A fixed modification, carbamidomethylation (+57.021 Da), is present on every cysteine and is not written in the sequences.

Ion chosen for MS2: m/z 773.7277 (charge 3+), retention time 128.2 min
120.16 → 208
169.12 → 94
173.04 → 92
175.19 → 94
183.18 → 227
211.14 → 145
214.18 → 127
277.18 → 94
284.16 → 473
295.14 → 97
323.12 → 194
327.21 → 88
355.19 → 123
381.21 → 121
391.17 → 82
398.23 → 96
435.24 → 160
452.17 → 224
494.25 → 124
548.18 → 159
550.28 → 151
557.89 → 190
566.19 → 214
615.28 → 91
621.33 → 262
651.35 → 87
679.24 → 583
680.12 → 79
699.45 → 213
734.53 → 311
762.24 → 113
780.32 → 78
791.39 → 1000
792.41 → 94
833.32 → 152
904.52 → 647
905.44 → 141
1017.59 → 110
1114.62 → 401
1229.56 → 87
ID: [Formyl]-M[Oxidation]FENITAAPADPILGLADLFR
Posterior probability: 0.80
Close rivals: n/a
Fragment assignments: 120.16 imm F, 175.19 y1, 295.14 a2, 323.12 b2, 435.24 y3, 452.17 b3, 548.18 b4-H2O, 550.28 y4, 557.89 y10(2+), 566.19 b4, 615.28 y11(2+), 621.33 y5, 651.35 y12(2+) or a5, 679.24 b5, 680.12 b5+i, 699.45 y13(2+) or b13-H2O(2+), 734.53 y6, 780.32 b6, 791.39 y7, 792.41 y7+i, 833.32 b7-H2O, 904.52 y8, 905.44 y8+i, 1017.59 y9, 1114.62 y10, 1229.56 y11

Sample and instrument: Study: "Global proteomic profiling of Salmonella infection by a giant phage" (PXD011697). The digest was prepared with trypsin. Acquired on Orbitrap Fusion Lumos. Fragment masses are of low resolution, good to about 0.5 m/z.